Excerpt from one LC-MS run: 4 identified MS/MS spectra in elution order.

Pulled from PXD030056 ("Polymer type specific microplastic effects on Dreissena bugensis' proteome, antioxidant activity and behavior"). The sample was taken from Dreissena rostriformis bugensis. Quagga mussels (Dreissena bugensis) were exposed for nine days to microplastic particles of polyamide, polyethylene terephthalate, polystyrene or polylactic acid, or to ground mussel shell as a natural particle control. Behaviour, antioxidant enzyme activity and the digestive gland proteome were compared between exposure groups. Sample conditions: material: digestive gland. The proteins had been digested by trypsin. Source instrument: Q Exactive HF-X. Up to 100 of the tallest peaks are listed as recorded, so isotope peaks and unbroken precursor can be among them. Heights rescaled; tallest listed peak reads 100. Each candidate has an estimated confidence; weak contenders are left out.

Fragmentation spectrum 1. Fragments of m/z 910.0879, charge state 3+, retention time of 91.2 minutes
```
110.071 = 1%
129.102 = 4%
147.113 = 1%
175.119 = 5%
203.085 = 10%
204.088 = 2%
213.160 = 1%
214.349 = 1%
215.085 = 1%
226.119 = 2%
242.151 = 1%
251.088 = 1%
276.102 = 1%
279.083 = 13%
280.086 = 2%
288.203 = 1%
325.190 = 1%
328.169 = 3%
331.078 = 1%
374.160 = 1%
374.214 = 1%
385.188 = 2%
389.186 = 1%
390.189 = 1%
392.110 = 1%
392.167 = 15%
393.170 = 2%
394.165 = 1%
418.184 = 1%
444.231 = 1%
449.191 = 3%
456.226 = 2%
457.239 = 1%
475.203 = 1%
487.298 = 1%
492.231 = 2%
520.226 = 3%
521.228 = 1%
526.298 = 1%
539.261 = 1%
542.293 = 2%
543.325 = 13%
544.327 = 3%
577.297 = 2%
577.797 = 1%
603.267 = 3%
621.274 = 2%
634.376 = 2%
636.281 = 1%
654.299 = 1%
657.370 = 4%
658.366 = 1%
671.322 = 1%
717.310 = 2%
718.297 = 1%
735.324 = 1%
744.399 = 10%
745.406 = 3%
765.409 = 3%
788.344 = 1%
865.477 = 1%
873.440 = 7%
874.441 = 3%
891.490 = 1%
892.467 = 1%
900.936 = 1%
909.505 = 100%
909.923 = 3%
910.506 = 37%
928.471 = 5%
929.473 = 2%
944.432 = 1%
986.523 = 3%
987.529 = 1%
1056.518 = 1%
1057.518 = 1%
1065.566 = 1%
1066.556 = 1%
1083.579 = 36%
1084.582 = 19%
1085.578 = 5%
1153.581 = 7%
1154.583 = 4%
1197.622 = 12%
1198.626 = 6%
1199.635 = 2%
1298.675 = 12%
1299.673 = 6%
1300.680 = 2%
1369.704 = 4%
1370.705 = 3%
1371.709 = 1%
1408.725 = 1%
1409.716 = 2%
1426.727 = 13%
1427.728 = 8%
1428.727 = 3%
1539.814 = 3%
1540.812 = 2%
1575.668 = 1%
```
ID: MKEFGDHVTEGQTDPQYMFLAQR 0.99
Mods: none | Formula: C119H178N32O38S2 | Error: -0.1 ppm | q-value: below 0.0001 | Neutral mass: 2727.242 Da | Order not shown by the fragments: M1-E3, F4-V8, T9-D14, A21-Q22
Ions assigned: 110.071 = H immonium, 175.119 = y1, 374.214 = y3, 389.186 = b3, 456.226 = y7-NH3 2+, 487.298 = y4, 577.297 = y9 2+, 577.797 = y9 2+ 13C, 634.376 = y5, 765.409 = y6, 788.344 = b14 2+, 928.471 = y7, 929.473 = y7 13C, 944.432 = b8, 1056.518 = y8, 1057.518 = y8 13C, 1153.581 = y9, 1154.583 = y9 13C, 1575.668 = b14
Further peaks fit a co-eluting peptide: M(+15.99)MLGATNPLESNPGTIR/2 at m/z 909.45, with 279.083 = b2, 288.203 = y2, 392.167 = b3, 449.191 = b4, 520.226 = b5, 543.325 = y5, 621.274 = b6, 657.370 = y6, 744.399 = y7, 873.440 = y8, 986.523 = y9, 1083.579 = y10, 1197.622 = y11, 1298.675 = y12, 1369.704 = y13, 1426.727 = y14, 1539.814 = y15

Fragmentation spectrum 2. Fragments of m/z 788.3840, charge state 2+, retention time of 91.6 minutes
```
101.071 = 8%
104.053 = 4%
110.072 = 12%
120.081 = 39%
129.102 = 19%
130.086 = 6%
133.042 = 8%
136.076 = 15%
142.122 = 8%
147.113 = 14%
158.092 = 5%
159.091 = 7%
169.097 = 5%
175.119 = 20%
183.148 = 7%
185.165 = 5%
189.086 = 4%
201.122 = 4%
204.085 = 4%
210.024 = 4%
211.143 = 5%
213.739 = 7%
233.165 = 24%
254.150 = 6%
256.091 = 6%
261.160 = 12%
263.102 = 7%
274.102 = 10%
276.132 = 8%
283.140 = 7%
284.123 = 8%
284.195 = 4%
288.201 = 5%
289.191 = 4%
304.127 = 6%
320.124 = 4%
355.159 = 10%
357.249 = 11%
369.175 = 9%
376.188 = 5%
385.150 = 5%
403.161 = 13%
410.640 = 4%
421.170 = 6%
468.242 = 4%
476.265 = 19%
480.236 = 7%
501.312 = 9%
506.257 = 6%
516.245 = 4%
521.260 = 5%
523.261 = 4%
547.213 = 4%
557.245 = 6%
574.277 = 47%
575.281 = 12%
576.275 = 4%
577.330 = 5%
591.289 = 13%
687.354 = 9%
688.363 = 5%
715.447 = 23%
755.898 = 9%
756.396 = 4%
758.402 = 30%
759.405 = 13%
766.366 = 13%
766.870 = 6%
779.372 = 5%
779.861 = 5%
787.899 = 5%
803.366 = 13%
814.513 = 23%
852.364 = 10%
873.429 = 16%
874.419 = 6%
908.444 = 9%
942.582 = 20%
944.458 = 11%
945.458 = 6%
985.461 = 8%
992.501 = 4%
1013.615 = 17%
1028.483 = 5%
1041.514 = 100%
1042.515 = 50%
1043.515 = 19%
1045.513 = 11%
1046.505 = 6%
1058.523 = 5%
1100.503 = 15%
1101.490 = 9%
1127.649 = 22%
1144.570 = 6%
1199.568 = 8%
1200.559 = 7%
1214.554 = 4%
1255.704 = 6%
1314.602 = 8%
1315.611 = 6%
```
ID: TSLWERPDDLMGR 0.90
Mods: none | Formula: C67H106N20O22S | Error: +1.5 ppm | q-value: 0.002 | Neutral mass: 1574.753 Da | Order not shown by the fragments: T1-S2, L3-E5, P7-D8, L10-G12
Ions assigned: 104.053 = M immonium, 158.092 = y1-NH3, 159.091 = W immonium, 175.119 = y1, 189.086 = b2, 476.265 = y4, 480.236 = y8 2+, 591.289 = y5, 779.372 = precursor-H2O 2+, 779.861 = precursor-NH3 2+, 803.366 = y7, 985.461 = b8, 1100.503 = b9

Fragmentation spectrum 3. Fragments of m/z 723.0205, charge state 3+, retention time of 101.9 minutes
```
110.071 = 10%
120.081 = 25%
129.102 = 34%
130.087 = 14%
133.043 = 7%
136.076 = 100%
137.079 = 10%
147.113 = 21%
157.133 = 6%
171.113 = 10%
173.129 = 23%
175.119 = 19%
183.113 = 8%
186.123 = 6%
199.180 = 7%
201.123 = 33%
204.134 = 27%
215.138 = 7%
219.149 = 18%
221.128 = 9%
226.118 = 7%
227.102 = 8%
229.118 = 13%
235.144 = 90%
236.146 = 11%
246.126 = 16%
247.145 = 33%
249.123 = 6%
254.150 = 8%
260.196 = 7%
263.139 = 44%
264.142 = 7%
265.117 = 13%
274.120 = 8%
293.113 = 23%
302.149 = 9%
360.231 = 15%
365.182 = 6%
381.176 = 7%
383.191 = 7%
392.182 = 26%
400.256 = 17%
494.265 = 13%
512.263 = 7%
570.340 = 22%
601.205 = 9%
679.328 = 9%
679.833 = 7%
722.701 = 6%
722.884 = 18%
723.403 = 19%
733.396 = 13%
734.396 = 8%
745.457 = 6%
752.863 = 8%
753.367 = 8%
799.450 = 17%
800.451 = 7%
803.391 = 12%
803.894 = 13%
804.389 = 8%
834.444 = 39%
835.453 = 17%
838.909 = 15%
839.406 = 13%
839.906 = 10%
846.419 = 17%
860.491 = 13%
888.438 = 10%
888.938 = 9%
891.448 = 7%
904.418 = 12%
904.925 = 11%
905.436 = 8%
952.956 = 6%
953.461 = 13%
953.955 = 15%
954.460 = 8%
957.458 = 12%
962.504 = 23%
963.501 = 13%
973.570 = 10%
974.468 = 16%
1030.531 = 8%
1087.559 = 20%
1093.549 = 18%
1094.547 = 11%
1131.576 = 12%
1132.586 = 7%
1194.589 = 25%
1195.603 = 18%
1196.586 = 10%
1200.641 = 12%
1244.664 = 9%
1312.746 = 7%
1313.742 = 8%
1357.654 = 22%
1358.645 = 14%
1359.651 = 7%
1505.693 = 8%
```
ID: VYEVATFYTMYNREPVGK 0.99
Mods: none | Formula: C100H147N23O29S | Error: -2.7 ppm | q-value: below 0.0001 | Neutral mass: 2166.040 Da | Order not shown by the fragments: V1-Y2, N12-E14, P15-V16
Ions assigned: 120.081 = F immonium, 129.102 = y1-H2O, 130.087 = y1-NH3, 136.076 = Y immonium, 137.079 = Y immonium 13C, 147.113 = y1, 171.113 = internal-VA, 186.123 = y2-H2O, 201.123 = internal-EV-CO, 204.134 = y2, 221.128 = internal-TF-CO, 227.102 = internal-EP, 229.118 = internal-EV, 235.144 = a2, 236.146 = a2 13C, 249.123 = internal-TF, 254.150 = internal-PVG, 263.139 = b2, 264.142 = b2 13C, 265.117 = internal-YT, 293.113 = internal-YE, 383.191 = internal-EPVG, 392.182 = b3, 400.256 = y4, 512.263 = y5-NH3, 679.328 = y11 2+, 679.833 = y11 2+ 13C, 752.863 = y12 2+, 753.367 = y12 2+ 13C, 799.450 = y7, 800.451 = y7 13C, 803.391 = y13 2+, 803.894 = y13 2+ 13C, 804.389 = y13 2+ 13C2, 838.909 = y14 2+, 839.406 = y14 2+ 13C, 839.906 = y14 2+ 13C2, 888.438 = y15 2+, 888.938 = y15 2+ 13C, 952.956 = y16 2+, 953.461 = y16 2+ 13C, 953.955 = y16 2+ 13C2, 954.460 = y16 2+ 13C3, 962.504 = y8, 963.501 = y8 13C, 1093.549 = y9, 1094.547 = y9 13C, 1194.589 = y10, 1195.603 = y10 13C, 1357.654 = y11

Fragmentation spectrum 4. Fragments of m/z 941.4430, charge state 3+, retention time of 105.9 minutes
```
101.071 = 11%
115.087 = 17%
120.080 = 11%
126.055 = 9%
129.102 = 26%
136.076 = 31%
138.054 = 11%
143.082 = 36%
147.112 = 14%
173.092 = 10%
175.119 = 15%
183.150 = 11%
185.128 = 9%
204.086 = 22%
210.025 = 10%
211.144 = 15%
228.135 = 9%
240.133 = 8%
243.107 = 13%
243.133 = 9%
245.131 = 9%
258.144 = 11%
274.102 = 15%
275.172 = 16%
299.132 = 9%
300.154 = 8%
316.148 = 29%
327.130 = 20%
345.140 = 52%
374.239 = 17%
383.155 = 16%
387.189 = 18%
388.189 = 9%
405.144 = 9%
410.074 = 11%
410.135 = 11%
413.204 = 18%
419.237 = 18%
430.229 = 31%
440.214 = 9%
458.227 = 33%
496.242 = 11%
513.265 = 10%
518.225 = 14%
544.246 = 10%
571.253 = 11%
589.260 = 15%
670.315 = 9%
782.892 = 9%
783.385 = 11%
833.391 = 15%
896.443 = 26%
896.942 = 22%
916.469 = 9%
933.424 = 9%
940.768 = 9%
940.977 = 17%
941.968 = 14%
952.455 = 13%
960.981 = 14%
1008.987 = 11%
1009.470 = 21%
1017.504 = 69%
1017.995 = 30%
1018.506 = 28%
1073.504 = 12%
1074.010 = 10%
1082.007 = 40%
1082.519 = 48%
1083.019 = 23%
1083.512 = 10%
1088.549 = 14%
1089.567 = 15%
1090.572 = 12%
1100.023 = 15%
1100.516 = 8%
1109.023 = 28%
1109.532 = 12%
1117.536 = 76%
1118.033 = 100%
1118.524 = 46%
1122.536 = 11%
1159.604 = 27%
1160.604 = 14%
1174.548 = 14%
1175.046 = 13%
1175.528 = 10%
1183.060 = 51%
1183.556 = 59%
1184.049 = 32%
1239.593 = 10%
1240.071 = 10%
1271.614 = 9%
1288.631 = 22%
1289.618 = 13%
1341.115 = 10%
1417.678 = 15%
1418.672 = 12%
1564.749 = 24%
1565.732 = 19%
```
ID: AASDLMAENQNLFEEAATQREEVQK 0.99
Mods: none | Formula: C117H188N34O45S | Error: -4.1 ppm | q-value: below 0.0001 | Neutral mass: 2821.307 Da | Order not shown by the fragments: S3-D4, N9-Q10, N11-L12, A17-T18, Q19-E22
Ions assigned: 101.071 = Q immonium, 115.087 = a2, 120.080 = F immonium, 129.102 = y1-H2O, 143.082 = b2, 147.112 = y1, 173.092 = internal-AT, 228.135 = internal-NL, 243.107 = internal-NQ, 245.131 = internal-LM, 258.144 = y2-NH3, 274.102 = internal-ASD, 275.172 = y2, 316.148 = internal-SDL, 327.130 = b4-H2O, 345.140 = b4, 374.239 = y3, 387.189 = internal-ASDL, 388.189 = internal-ASDL 13C, 430.229 = a5, 440.214 = b5-H2O, 458.227 = b5, 571.253 = b6-H2O, 589.260 = b6, 782.892 = y13 2+, 896.443 = y15 2+, 896.942 = y15 2+ 13C, 916.469 = y7, 1008.987 = y17-NH3 2+, 1017.504 = y17 2+, 1073.504 = y18-NH3 2+, 1074.010 = y18-NH3 2+ 13C, 1082.007 = y18 2+, 1088.549 = y9, 1109.023 = y19-NH3 2+, 1109.532 = y19-NH3 2+ 13C, 1117.536 = y19 2+, 1118.033 = y19 2+ 13C, 1159.604 = y10, 1160.604 = y10 13C, 1174.548 = y20-NH3 2+, 1175.046 = y20-NH3 2+ 13C, 1183.060 = y20 2+, 1183.556 = y20 2+ 13C, 1184.049 = y20 2+ 13C2, 1239.593 = y21 2+, 1271.614 = y11-NH3, 1288.631 = y11, 1417.678 = y12, 1418.672 = y12 13C, 1564.749 = y13